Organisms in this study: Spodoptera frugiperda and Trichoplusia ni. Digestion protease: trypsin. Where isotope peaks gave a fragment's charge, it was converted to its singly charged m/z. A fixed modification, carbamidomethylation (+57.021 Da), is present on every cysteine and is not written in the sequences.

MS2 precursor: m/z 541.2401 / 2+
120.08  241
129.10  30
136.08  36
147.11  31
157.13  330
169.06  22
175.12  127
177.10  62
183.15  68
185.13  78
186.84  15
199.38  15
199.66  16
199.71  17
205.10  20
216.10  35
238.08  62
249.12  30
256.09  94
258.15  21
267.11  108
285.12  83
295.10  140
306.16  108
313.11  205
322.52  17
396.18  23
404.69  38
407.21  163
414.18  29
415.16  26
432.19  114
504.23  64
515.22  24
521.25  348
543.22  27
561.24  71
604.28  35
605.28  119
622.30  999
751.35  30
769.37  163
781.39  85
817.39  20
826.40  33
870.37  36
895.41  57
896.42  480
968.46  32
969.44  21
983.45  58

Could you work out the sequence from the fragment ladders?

In neutral form, the 2+ precursor at m/z 541.2401 has a mass of 1080.466 Da.

y ladder from the C-terminus, baseline water + proton = 19.018:
y1 175.12: +156.10 = R
y2 306.16: +131.04 = M
y3 407.21: +101.05 = T
y4 521.25: +114.04 = N
y5 622.30: +101.05 = T
y6 769.37: +147.07 = F
y7 826.40: +57.03 = G
The whole peptide (MH+) lies 255.07 above the last y ion, matching an open gap

b-ion ladder, read starting at the N-terminus, from a single proton (1.007):
b(n) 169.06: +168.05 = an open gap
b(n) 256.09: +87.03 = S
b(n) 313.11: +57.02 = G
b(n) 561.24: +248.13 = a gap that fits F + T (order open)

These singly charged ions give only part of the sequence: <gap 168.05>SGFTNTMR.

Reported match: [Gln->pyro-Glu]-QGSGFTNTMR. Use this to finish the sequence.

[Gln->pyro-Glu]-QG weighs 168.053, for the gap of 168.05.
Its calculated mass is 1080.466 Da, and the precursor gives 1080.466.

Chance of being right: 0.99
Assigned peaks:
120.08 imm(F)
169.06 b(2)
175.12 y(1)
177.10 internal GF-CO
205.10 internal GF
216.10 internal TN
238.08 b(3)-H2O
249.12 internal FT
256.09 b(3)
285.12 a(4)
295.10 b(4)-H2O
306.16 y(2)
313.11 b(4)
404.69 y(7)-H2O++
407.21 y(3)
504.23 y(4)-NH3
521.25 y(4)
543.22 b(6)-H2O
561.24 b(6)
604.28 y(5)-H2O
605.28 y(5)-NH3
622.30 y(5)
751.35 y(6)-H2O
769.37 y(6)
826.40 y(7)
895.41 y(8)-H2O